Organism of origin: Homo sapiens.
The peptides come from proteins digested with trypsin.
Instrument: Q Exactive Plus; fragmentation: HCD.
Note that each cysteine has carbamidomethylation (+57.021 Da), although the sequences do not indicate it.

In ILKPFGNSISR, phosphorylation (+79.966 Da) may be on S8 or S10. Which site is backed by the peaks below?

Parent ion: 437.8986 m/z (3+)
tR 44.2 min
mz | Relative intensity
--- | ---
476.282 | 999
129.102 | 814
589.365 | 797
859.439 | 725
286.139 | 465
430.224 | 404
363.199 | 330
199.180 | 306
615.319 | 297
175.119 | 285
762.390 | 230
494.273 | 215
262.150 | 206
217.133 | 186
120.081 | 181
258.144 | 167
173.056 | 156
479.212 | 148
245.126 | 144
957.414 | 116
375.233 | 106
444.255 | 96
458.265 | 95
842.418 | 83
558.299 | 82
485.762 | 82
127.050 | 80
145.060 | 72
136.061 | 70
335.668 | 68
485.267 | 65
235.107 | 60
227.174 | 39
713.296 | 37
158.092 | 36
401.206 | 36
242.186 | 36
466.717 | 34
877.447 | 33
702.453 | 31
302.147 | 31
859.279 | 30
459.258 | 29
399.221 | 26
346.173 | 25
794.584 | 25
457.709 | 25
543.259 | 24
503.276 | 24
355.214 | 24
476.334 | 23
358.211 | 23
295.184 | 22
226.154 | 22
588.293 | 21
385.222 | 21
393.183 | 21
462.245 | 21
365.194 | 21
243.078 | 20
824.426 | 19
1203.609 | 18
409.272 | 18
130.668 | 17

site: S8 | peptide: ILKPFGNS(+79.97)ISR. Fits S8, not S10: y2 at 262.150 and y3 at 375.233.

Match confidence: very strong, 99%
Annotated peaks:
175.119 → y1
262.150 → y2
375.233 → y3
713.296 → y6
957.414 → y8
479.212 → y8²⁺
543.259 → y9²⁺
227.174 → b2
158.092 → y1-NH3
245.126 → y2-NH3
358.211 → y3-NH3
444.255 → y4-H3PO4
558.299 → y5-H3PO4
615.319 → y6-H3PO4
762.390 → y7-H3PO4
859.439 → y8-H3PO4
430.224 → y8-H3PO4²⁺
494.273 → y9-H3PO4²⁺
199.180 → a2
226.154 → int KP
242.186 → int LK
302.147 → int PFG
120.081 → immonium F